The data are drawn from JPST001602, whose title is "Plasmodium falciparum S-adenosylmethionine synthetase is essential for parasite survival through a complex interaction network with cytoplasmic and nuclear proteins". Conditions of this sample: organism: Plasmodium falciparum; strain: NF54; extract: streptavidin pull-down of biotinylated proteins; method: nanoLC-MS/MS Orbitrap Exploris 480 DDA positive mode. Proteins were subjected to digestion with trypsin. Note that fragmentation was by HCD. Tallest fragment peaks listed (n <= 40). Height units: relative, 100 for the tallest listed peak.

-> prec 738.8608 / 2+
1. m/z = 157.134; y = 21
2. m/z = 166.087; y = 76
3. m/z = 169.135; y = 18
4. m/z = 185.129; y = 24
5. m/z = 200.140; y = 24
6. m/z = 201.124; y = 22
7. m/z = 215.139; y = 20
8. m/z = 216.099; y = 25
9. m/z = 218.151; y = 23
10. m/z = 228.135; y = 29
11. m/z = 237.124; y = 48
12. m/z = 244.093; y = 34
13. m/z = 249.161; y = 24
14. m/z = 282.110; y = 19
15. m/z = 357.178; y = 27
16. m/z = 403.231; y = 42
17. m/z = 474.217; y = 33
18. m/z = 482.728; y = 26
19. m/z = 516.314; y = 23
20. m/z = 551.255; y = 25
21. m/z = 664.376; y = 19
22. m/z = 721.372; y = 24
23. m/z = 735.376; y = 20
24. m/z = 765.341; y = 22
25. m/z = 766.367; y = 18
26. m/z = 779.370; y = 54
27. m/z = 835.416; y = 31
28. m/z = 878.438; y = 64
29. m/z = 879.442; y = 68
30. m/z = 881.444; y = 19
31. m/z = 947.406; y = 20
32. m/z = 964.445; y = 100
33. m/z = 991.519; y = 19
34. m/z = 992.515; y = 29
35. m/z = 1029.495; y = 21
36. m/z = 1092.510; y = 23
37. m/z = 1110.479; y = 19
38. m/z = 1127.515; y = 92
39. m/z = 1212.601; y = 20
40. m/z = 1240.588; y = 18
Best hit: NELIHNNEYLAF - almost certain
Modified residues: none
Molecular formula: C67H97N17O21
Calculated monoisotopic mass: 1475.7045 Da
Intensity explained: 44%
Backbone bonds with an ion: 6 of 11
Cleavage: one end was not made by the enzyme
Fragment ions: internal-LA-CO 157.134, y1+ 166.087, internal-LA 185.129, a2+ 216.099, y2+ 237.124, b2+ 244.093, b3+ 357.178, b8-NH3++ 474.217, b8++ 482.728, b8+ 964.445, b9-NH3+ 1110.479, b9+ 1127.515, a10+ 1212.601, b10+ 1240.588